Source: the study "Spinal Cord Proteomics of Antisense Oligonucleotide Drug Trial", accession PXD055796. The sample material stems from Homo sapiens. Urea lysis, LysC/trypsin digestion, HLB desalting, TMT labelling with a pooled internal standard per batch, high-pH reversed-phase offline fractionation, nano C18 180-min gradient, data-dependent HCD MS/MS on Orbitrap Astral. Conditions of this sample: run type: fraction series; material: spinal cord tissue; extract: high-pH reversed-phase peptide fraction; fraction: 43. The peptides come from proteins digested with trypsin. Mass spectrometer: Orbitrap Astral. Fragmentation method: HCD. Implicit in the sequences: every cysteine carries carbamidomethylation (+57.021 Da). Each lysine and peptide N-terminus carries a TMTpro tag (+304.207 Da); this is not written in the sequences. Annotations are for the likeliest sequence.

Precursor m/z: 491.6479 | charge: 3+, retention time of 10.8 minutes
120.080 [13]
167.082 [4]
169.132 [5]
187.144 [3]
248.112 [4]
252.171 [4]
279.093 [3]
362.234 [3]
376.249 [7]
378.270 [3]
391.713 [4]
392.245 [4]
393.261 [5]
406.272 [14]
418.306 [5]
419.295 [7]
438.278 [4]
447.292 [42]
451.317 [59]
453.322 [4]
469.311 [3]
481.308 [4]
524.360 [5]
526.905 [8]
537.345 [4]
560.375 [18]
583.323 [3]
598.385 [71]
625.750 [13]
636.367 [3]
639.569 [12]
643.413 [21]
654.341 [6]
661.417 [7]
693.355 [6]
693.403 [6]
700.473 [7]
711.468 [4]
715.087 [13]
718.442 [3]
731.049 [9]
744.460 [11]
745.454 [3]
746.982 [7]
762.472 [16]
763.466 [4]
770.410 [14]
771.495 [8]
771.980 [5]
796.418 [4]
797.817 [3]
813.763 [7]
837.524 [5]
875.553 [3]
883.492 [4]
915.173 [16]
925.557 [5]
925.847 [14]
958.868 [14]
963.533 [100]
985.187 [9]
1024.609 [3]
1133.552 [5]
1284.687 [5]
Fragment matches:
ion	m/z
y1 +K	451.317
y2 +F	598.385
y3 +L	711.468
b1 +A	376.249
b2 +A	447.292
b3 +L	560.375
b4 +T	661.417
b5 +T	762.472
b6 +L	875.553
b4-H2O	643.413
b5-H2O	744.460
a2	419.295
immonium F	120.080
Proposed sequence: AALTTLFK (prob. 99%)
Molecular formula: C57[13C]14H119N11[15N]4O17
Calculated mass: 1471.9259 Da
Precursor mass error: -2.8 ppm
Bond coverage: 7 of 7
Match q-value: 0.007